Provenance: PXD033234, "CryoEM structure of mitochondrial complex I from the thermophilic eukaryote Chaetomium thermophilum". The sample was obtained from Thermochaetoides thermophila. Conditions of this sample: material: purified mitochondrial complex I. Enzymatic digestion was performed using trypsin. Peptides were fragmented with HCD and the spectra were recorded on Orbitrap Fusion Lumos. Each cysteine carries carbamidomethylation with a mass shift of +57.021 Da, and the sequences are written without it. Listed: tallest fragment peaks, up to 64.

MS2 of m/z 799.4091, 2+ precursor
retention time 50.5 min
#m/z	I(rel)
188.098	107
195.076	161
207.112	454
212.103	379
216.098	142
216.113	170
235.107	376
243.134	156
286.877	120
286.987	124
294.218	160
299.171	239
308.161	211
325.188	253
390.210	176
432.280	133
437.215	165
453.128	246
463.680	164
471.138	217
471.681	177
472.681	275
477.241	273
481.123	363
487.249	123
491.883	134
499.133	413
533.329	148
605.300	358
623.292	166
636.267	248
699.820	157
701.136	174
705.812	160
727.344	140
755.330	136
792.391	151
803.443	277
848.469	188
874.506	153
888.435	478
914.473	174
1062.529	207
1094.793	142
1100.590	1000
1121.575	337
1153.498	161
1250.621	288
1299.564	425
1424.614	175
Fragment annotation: 207.11 is a2; 235.11 is b2; 432.28 is y4; 533.33 is y5; 848.47 is y8; 1121.58 is y10; 1250.62 is y11
ID: SFIESWSDLTTALK
ID confidence: 0.90
Modifications: none
Elemental formula: C73H112N16O24
Mass error: +0.1 ppm
Bond coverage: 6 of 13
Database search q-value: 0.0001
Protein match: Probable enoyl-CoA hydratase, mitochondrial (CTHT_0070770, G0SFG9)
Species: Chaetomium thermophilum